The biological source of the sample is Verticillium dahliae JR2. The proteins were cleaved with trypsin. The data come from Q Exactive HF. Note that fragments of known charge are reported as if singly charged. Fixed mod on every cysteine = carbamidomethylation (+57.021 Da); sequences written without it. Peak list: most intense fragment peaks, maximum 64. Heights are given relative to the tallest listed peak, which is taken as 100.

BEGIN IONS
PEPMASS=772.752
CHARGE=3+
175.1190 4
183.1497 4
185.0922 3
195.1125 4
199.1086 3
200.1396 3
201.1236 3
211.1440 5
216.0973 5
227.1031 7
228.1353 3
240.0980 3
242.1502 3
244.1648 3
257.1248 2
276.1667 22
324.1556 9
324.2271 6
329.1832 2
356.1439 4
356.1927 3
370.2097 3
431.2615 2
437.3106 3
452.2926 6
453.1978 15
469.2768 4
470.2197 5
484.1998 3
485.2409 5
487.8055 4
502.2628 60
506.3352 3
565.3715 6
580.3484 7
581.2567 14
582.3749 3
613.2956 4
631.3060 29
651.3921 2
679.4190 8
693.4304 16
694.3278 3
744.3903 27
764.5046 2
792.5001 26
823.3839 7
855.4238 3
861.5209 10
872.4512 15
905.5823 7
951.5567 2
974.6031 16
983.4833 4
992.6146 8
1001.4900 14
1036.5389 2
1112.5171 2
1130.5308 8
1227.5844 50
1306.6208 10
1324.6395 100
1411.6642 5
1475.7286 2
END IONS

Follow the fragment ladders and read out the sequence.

Precursor: m/z 772.752; charge: 3+; neutral mass: 2315.234 Da.

Reading from the C-terminal end, the y series starts at water plus a proton (19.018):
y1 175.1190: +156.1012 = R
y2 276.1667: +101.0477 = T
y4 502.2628: +226.0961 = possibly E + P
y5 631.3060: +129.0432 = E
y6 744.3903: +113.0843 = L/I
y7 872.4512: +128.0609 = Q
y8 1001.4900: +129.0388 = E
y9 1130.5308: +129.0408 = E
y10 1227.5844: +97.0536 = P
y11 1324.6395: +97.0551 = P
y12 1411.6642: +87.0247 = S
Beyond the last y ion, up to the whole peptide (MH+): 904.58 = residues left unassigned

b series, N-terminal end first, starting from the mass of a proton (1.007):
b2 211.1440: +210.1367 = possibly L/I + P
b3 324.2271: +113.0831 = L/I
b4 437.3106: +113.0835 = L/I
b5 565.3715: +128.0609 = Q
b6 693.4304: +128.0589 = Q
b7 792.5001: +99.0697 = V
b8 905.5823: +113.0822 = L/I
b9 992.6146: +87.0323 = S

Reading, N- to C-terminus: {210.1367}LLQQVLSPPEEQLE{226.0961}TR (unresolved stretches are given as masses). Each L may be isoleucine.

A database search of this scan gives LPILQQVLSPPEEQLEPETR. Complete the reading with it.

LP accounts for the 210.1367 gap (calc. 210.137).
PE accounts for the 226.0961 gap (calc. 226.095).
The peptide's calculated mass is 2315.237 Da.

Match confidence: very strong, 99%
Matched peaks: 175.12: y1; 183.15: a2; 185.09: SP internal; 195.11: PP internal; 199.11: PE-CO internal; 200.14: QV-CO internal; 201.12: LS internal; 211.14: b2; 227.10: PE internal; 228.14: QV internal; 242.15: LQ internal; 257.12: QQ internal; 276.17: y2; 324.16: PPE internal; 324.23: b3; 356.14: PEE internal; 356.19: QQV internal; 370.21: LQQ internal; 437.31: b4; 453.20: PPEE internal; 469.28: LQQV internal; 485.24: y4-NH3; 502.26: y4; 565.37: b5; 580.35: PILQQ internal; 581.26: PPEEQ internal; 613.30: y5-H2O; 631.31: y5; 679.42: PILQQV internal; 693.43: b6; 744.39: y6; 764.50: a7; 792.50: b7; 855.42: y7-NH3; 872.45: y7; 905.58: b8; 974.60: b9-H2O; 983.48: y8-H2O; 992.61: b9; 1001.49: y8; 1112.52: y9-H2O; 1130.53: y9; 1227.58: y10; 1306.62: y11-H2O; 1324.64: y11; 1411.66: y12